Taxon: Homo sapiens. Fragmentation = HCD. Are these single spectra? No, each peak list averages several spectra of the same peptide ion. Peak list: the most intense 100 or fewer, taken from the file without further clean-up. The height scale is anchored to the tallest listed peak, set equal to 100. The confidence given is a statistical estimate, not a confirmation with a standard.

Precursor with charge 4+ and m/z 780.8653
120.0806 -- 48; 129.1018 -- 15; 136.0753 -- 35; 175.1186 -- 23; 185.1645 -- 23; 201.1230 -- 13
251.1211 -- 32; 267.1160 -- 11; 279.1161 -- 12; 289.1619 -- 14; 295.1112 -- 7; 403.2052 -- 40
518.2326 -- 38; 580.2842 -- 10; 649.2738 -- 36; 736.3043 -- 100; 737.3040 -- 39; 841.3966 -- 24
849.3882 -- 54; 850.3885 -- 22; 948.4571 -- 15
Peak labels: 175.1186: y1, 201.1230: internal IS, 289.1619: y2, 403.2052: y3, 518.2326: y4, 649.2738: y5, 736.3043: y6, 737.3040: y6 iso1, 849.3882: y7, 850.3885: y7 iso1, 948.4571: y8
Suggested sequence: C[Carbamidomethyl]LC[Carbamidomethyl]EGEITQIQSHISDTSIVLSMDNNR, 90%
Chemical formula: C126H210N38O48S3
Calculated mass: 3119.4322 Da
Intensity explained: 64%
Cleavages seen: 8 of 26
Order not fixed by the main ion series: C1-I19